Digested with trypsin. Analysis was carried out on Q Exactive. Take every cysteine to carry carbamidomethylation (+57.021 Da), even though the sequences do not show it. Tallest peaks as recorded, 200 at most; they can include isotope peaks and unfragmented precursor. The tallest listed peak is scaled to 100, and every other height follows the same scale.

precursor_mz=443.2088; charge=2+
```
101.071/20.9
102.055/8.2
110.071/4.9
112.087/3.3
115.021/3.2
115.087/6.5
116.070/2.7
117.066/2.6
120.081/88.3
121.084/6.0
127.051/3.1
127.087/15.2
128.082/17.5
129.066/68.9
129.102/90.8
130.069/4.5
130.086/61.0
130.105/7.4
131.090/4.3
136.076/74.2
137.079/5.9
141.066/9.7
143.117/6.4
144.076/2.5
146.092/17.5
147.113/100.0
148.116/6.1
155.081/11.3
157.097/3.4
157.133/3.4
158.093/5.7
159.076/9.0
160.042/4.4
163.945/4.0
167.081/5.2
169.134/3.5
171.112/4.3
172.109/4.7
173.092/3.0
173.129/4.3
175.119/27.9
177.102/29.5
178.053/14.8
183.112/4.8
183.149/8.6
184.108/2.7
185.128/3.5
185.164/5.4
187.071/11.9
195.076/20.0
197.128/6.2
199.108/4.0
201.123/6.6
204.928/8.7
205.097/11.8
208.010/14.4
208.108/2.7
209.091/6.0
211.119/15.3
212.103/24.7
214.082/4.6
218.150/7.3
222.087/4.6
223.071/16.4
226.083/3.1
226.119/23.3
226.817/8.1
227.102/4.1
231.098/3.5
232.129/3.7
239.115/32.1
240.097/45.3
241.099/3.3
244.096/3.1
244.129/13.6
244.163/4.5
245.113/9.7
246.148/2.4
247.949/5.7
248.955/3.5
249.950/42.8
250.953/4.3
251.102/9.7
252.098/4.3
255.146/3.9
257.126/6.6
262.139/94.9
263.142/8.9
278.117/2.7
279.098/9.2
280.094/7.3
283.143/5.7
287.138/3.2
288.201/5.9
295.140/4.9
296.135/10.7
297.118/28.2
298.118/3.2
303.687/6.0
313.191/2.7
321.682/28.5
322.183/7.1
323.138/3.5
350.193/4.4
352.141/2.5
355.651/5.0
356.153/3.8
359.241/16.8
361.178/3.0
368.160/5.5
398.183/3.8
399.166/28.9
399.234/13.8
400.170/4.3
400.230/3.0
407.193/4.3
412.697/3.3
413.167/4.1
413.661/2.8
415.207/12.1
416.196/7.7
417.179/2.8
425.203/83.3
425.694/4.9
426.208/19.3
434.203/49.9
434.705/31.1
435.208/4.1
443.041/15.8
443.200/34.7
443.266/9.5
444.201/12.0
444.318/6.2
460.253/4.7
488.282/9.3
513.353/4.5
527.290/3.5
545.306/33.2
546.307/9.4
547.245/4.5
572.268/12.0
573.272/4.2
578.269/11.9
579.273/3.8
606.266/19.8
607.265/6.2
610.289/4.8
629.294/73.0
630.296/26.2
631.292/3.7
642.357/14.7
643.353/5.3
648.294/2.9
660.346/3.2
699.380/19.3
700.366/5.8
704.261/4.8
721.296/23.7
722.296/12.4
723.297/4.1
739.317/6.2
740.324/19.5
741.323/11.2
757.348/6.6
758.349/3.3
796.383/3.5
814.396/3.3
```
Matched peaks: y(1)+ +K = 147.113 | y(2)+ +D = 262.139 | y(3)+ +Y = 425.203 | y(4)+ +F = 572.268 | y(5)+ +G = 629.294 | y(6)+ +Q = 757.348 | b(2)+ +QQ = 257.126 | b(6)+ = 739.317 | y(1)-H2O+ = 129.102 | y(1)-NH3+ = 130.086 | y(2)-H2O+ = 244.129 | y(2)-NH3+ = 245.113 | y(3)-H2O+ = 407.193 | y(6)-NH3+ = 740.324 | b(2)-H2O+ = 239.115 | b(2)-NH3+ = 240.097 | b(3)-H2O+ = 296.135 | b(3)-NH3+ = 297.118 | b(5)-H2O+ = 606.266 | b(6)-H2O+ = 721.296 | a(1)+ = 101.071 | prec-H2O++ = 434.203 | internal GF-CO = 177.102 | internal GF = 205.097 | internal YD-CO = 251.102 | internal YD = 279.098 | internal GFY = 368.160 | immonium F = 120.081 | immonium Y = 136.076 | immonium F iso1 = 121.084 | y(1)-H2O+ iso1 = 130.105 | y(1)-NH3+ iso1 = 131.090 | immonium Y iso1 = 137.079 | y(1)+ iso1 = 148.116 | b(2)-NH3+ iso1 = 241.099 | y(2)+ iso1 = 263.142 | y(3)+ iso1 = 426.208 | prec-H2O++ iso1 = 434.705 | prec-H2O++ iso2 = 435.208 | y(4)+ iso1 = 573.272 | b(5)-H2O+ iso1 = 607.265 | y(5)+ iso1 = 630.296 | b(6)-H2O+ iso1 = 722.296 | b(6)-H2O+ iso2 = 723.297 | y(6)-NH3+ iso1 = 741.323 | y(6)+ iso1 = 758.349
Peptide candidates:
- QQGFYDK (prob. 0.99)
Chemical formula: C40H56N10O13
Bond coverage: 6 of 6
Precursor neutral mass: 884.403 Da
Order taken from the database: none